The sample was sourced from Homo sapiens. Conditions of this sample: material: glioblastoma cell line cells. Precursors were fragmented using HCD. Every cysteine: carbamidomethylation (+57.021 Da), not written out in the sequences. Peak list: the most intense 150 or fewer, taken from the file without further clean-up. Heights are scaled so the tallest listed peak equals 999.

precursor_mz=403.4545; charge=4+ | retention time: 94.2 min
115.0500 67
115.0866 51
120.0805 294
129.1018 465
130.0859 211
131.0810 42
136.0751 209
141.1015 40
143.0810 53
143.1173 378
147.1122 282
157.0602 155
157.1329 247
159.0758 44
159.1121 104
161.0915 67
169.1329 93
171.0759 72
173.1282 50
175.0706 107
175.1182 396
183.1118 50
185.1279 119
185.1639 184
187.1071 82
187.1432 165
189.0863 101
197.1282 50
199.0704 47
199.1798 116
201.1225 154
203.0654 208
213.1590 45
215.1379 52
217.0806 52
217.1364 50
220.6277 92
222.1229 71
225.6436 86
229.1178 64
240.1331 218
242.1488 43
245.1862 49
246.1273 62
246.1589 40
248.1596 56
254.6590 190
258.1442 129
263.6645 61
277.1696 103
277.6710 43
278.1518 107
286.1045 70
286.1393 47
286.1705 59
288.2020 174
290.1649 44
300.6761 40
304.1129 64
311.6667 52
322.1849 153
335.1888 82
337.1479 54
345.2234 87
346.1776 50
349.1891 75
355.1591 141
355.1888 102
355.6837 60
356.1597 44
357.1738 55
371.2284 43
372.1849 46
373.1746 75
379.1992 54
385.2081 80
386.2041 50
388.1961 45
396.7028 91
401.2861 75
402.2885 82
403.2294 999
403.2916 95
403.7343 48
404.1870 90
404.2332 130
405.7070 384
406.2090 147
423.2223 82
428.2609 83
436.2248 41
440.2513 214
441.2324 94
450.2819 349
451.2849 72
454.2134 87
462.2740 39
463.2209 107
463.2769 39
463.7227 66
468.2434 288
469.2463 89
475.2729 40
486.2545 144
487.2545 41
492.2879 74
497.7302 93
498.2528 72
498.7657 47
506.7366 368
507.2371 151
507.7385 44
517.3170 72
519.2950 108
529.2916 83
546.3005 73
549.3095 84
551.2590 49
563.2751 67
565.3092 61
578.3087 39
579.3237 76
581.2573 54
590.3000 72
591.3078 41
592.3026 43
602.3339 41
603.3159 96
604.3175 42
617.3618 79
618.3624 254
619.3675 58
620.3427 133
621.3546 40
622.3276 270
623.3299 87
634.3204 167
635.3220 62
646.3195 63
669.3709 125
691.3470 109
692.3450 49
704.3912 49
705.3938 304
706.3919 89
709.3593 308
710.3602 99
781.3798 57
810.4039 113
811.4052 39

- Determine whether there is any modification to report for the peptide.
  None.

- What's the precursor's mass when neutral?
  That works out to 1609.789 Da: (m/z − 1.00728) × 4.

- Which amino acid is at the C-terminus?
  Lysine (K)

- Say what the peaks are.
  147.1122: y1 +K
450.2819: y3 +FR
225.6436: y3^2+
565.3092: y4 +D
622.3276: y5 +G
311.6667: y5^2+
709.3593: y6 +S
355.1888: y6^2+
810.4039: y7 +T
405.7070: y7^2+
463.2209: y8^2+ +D
506.7366: y9^2+ +S
563.2751: y10^2+ +I
258.1442: b2 +EK
373.1746: b3 +D
486.2545: b4 +I
581.2573: b11^2+
129.1018: y1-H2O
130.0859: y1-NH3
691.3470: y6-H2O
346.1776: y6-H2O^2+
396.7028: y7-H2O^2+
454.2134: y8-H2O^2+
497.7302: y9-H2O^2+
240.1331: b2-H2O
355.1591: b3-H2O
468.2434: b4-H2O
286.1045: SDT-H2O internal
304.1129: SDT internal
120.0805: imm(F)
356.1597: b3-H2O iso1
406.2090: y7^2+ iso1
451.2849: y3 iso1
463.7227: y8^2+ iso1
469.2463: b4-H2O iso1
487.2545: b4 iso1
507.2371: y9^2+ iso1
507.7385: y9^2+ iso2
623.3299: y5 iso1
692.3450: y6-H2O iso1
710.3602: y6 iso1
811.4052: y7 iso1

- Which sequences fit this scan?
  EKDIISDTSGDFRK
Conf.: 99%

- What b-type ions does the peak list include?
  b2, b3, b4 and b11.

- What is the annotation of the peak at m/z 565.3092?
  m/z 565.3092 = y4; the last 4 residues (DFRK), charge 1+.

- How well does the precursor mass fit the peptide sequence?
  The calculated m/z is 403.4560, so the error is -3.6 ppm.